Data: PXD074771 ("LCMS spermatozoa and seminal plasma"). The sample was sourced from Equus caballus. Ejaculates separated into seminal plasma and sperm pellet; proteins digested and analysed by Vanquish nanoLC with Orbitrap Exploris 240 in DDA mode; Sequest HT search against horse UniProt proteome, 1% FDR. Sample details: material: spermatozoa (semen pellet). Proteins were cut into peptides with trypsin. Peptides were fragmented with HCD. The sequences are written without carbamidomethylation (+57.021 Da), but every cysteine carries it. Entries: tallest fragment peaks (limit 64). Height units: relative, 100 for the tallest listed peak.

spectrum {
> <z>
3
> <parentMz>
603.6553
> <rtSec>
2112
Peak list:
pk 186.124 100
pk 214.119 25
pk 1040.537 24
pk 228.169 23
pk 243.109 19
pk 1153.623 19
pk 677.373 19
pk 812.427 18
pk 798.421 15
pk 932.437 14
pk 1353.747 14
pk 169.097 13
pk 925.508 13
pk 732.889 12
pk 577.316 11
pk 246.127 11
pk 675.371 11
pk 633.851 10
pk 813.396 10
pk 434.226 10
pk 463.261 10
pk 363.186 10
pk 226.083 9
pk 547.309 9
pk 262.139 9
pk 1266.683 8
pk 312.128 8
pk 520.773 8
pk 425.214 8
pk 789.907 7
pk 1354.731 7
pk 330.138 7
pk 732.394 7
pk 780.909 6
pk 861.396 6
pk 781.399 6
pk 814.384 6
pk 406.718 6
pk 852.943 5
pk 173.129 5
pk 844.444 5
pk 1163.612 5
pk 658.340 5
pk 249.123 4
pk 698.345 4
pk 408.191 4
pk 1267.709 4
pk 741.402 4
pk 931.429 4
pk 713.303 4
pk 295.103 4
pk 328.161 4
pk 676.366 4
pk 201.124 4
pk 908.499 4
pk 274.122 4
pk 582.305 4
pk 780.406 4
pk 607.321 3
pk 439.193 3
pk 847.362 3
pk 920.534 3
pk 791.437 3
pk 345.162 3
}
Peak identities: 262.14 [y2 +DK], 363.19 [y3 +T], 434.23 [y4 +A], 547.31 [y5 +L], 675.37 [y6 +Q], 812.43 [y7 +H], 406.72 [y7^2+], 925.51 [y8 +L], 463.26 [y8^2+], 1040.54 [y9 +D], 520.77 [y9^2+], 1153.62 [y10 +L], 577.32 [y10^2+], 633.85 [y11^2+ +L], 1353.75 [y12 +S], 677.37 [y12^2+], 741.40 [y13^2+ +Q], 798.42 [y14^2+ +N], 214.12 [b2 +NV], 328.16 [b3 +N], 658.34 [y6-NH3], 908.50 [y8-NH3], 732.39 [y13-H2O^2+], 732.89 [y13-NH3^2+], 789.91 [y14-NH3^2+], 439.19 [b4-NH3], 186.12 [a2], 173.13 [internal-SL-CO], 201.12 [internal-SL], 243.11 [internal-NQ], 312.13 [internal-NQS-H2O], 330.14 [internal-NQS]
Peptide candidates: {"NVNQSLLDLHQLATDK": "99%"}
Chemical formula: C77H129N23O27 | Calculated monoisotopic mass: 1807.9428 Da | Error: +0.7 ppm | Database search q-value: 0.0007 | Peptide ends: one end was not made by the enzyme